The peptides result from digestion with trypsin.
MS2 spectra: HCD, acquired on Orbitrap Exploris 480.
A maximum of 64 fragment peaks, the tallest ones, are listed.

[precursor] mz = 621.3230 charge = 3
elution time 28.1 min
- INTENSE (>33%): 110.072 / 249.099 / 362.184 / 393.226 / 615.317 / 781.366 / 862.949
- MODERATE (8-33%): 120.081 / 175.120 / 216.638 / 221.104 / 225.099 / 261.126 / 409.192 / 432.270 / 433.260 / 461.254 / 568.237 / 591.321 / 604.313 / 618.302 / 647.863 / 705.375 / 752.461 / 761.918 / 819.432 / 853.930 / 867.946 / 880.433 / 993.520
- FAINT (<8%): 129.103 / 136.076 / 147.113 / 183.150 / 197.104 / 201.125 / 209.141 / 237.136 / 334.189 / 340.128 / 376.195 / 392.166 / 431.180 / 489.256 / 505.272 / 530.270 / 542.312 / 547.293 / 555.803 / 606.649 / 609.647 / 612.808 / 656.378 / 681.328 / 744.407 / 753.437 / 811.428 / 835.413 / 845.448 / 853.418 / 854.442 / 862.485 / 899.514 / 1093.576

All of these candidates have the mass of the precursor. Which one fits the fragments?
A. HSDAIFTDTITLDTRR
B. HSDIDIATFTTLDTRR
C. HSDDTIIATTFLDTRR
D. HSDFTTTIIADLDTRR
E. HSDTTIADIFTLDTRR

Candidate B.

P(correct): 0.99
Labelled peaks:
- 110.072: immonium H
- 120.081: immonium F
- 175.120: y1
- 197.104: a2
- 216.638: y3++
- 225.099: b2
- 340.128: b3
- 431.180: internal-SDID
- 432.270: y3
- 505.272: y8++
- 530.270: y4-NH3
- 547.293: y4
- 555.803: y9++
- 568.237: b5
- 591.321: y10++
- 615.317: precursor-H2O+++
- 647.863: y11++
- 681.328: b6
- 705.375: y12++
- 744.407: y6-NH3
- 761.918: y13++
- 819.432: y14++
- 835.413: b15-H2O++
- 845.448: y7-NH3
- 853.418: b8
- 854.442: y15-NH3++
- 862.485: y7
- 862.949: y15++
- 1093.576: y9-NH3